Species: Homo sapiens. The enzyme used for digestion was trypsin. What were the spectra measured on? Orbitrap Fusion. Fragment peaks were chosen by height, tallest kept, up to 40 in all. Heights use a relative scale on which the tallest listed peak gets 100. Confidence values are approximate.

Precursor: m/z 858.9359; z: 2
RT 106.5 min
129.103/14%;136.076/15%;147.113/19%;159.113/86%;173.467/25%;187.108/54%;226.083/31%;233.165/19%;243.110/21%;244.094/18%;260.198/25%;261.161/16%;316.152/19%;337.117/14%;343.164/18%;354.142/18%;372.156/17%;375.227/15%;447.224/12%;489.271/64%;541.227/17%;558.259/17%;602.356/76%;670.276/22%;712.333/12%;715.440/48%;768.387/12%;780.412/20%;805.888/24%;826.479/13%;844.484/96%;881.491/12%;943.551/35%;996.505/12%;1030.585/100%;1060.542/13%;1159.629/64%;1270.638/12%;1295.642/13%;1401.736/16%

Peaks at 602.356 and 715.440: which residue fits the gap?
Observed difference: 113.084. Matching residue: leucine or isoleucine (L/I). Residue mass: 113.084.

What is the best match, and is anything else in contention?
SVENQESVEIINDLK [99%]

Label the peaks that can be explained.
129.103 is y1-H2O, 147.113 is y1, 159.113 is a2, 187.108 is b2, 226.083 is internal-EN-H2O, 243.110 is internal-NQ, 244.094 is internal-EN, 260.198 is y2, 316.152 is b3, 343.164 is internal-VEN, 354.142 is internal-ENQ-H2O, 372.156 is internal-ENQ, 375.227 is y3, 489.271 is y4, 541.227 is b5-NH3, 558.259 is b5, 602.356 is y5, 670.276 is b6-NH3, 715.440 is y6, 826.479 is y7-H2O, 844.484 is y7, 943.551 is y8, 1030.585 is y9, 1159.629 is y10, 1401.736 is y12